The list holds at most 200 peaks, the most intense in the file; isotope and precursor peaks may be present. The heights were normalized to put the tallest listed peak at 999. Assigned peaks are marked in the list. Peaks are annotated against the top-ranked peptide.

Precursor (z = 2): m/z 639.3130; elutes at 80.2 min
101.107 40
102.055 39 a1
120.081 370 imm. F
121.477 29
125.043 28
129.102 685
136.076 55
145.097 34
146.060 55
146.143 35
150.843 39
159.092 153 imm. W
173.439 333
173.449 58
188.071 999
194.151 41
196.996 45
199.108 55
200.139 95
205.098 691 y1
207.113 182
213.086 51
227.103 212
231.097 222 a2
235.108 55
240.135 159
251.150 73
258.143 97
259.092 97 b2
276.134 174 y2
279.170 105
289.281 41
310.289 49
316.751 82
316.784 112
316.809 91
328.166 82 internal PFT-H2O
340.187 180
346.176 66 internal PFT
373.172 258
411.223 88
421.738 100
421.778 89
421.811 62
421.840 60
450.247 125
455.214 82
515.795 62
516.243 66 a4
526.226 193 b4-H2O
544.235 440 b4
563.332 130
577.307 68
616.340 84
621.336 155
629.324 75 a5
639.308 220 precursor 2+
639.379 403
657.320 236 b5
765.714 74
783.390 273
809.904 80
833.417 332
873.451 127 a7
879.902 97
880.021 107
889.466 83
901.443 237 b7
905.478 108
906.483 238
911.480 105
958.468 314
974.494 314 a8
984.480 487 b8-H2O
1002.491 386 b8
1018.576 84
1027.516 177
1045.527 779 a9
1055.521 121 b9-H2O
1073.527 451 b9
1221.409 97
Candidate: EEERIPFTAW
ID confidence: 99%
Modified residues: none | Monoisotopic mass: 1276.6088 Da | Intensity explained: 43% | Bond coverage: 6 of 9 | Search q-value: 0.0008 | Protein: Anoctamin-6 (ANO6, Q4KMQ2) | Protein positions: 437-446 | Species: Homo sapiens | Measured neutral mass: 1276.611 Da

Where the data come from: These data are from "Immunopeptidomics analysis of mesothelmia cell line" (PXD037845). Organism of origin: Homo sapiens. Sample preparation did not include digestion with a protease. Measured on Orbitrap Fusion.